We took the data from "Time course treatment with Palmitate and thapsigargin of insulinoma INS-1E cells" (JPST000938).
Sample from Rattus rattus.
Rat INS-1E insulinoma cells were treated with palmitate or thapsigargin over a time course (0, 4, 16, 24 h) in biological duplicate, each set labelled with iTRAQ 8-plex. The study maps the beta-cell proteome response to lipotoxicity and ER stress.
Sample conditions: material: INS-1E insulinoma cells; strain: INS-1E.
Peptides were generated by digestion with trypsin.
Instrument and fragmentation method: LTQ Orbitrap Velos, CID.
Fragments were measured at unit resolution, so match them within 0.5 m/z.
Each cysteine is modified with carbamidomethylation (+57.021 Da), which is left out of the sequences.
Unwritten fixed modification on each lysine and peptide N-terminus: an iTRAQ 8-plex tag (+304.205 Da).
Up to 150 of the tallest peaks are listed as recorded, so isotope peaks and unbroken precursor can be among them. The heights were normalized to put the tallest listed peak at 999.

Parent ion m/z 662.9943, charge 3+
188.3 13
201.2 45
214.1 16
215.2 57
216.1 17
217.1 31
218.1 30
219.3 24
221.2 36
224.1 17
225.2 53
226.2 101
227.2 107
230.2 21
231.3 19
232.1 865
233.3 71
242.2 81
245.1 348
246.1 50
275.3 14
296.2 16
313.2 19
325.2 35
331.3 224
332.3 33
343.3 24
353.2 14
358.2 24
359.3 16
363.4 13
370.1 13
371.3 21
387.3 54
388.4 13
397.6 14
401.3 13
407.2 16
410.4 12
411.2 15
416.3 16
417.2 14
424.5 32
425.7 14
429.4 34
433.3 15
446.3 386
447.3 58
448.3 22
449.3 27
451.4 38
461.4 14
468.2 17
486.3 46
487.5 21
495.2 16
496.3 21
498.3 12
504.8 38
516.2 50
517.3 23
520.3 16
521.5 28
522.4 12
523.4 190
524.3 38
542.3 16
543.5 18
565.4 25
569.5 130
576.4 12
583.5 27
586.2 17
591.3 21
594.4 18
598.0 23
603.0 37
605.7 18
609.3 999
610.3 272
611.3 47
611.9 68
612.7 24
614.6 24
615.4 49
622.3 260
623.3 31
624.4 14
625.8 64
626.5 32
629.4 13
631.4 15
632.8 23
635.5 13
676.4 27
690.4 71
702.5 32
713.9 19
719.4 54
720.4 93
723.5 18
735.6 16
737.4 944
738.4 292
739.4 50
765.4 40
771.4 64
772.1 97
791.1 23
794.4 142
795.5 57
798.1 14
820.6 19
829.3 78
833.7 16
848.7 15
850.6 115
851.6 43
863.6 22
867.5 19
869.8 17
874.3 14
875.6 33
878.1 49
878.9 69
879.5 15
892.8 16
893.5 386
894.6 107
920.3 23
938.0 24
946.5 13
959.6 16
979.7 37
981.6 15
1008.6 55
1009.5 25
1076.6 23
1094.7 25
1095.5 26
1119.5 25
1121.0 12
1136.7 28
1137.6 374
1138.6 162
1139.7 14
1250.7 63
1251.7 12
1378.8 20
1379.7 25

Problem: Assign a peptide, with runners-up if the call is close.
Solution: W[Dioxidation]VDGVDEIQYDVGR
Confidence: 0.90
Not ruled out: nothing close

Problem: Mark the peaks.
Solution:
232.1 y2
331.3 y3
446.3 y4
609.3 y5
850.6 y7
1094.7 y9
523.4 b1
622.3 b2
794.4 b4
893.5 b5
1008.6 b6
1137.6 b7
569.5 b7^2+
1378.8 b9
771.4 b10^2+
591.3 y5-18
720.4 y6-17
1076.6 y9-18
1119.5 b7-18
737.4 y6 or b3
447.3 y4 M+1
524.3 b1 M+1
610.3 y5 M+1
623.3 b2 M+1
795.5 b4 M+1
851.6 y7 M+1
894.6 b5 M+1
1009.5 b6 M+1
1138.6 b7 M+1

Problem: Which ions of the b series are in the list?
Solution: b1, b2, b4, b5, b6, b7, b9 and b10.

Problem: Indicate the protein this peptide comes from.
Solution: Syntaxin 16 (Stx16, D3Z9R7, Rattus norvegicus), residues 78 to 91.

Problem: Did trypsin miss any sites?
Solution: No missed sites.

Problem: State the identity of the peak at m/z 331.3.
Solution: The identity of the m/z 331.3 peak is y3: the last 3 residues (VGR), charge 1+.